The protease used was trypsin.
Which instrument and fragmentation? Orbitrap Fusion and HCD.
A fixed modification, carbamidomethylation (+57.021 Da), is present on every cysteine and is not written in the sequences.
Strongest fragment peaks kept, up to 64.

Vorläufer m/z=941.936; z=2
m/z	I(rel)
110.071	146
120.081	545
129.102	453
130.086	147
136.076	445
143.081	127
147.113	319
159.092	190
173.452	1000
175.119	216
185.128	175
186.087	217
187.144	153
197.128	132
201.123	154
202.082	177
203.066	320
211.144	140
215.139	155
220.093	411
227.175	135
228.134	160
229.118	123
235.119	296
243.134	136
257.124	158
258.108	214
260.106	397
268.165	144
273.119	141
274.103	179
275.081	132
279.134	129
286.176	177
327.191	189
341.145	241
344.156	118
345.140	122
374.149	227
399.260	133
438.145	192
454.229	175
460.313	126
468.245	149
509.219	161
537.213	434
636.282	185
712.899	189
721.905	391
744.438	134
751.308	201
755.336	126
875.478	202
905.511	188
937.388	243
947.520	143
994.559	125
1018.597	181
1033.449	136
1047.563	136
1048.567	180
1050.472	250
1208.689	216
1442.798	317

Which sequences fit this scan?
- VCNYVDWIQETIAANS [0.99]

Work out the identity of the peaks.
- y2 +NS, 220.093
- b2 +VC, 260.106
- b3 +N, 374.149
- b4 +Y, 537.213
- b5 +V, 636.282
- b6 +D, 751.308
- b7 +W, 937.388
- b8 +I, 1050.472
- y2-H2O, 202.082
- y2-NH3, 203.066
- y3-H2O, 273.119
- y3-NH3, 274.103
- y4-H2O, 344.156
- y4-NH3, 345.140
- b8-NH3, 1033.449
- a4, 509.219
- internal AAN, 257.124
- internal TIA-H2O, 268.165
- internal TIA, 286.176
- internal CNY, 438.145
- Y immonium, 136.076
- W immonium, 159.092

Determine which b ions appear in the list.
b2, b3, b4, b5, b6, b7 and b8.

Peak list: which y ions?
y2.

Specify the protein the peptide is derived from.
Anionic trypsin (Q29463, Bos taurus), residues 232 to 247.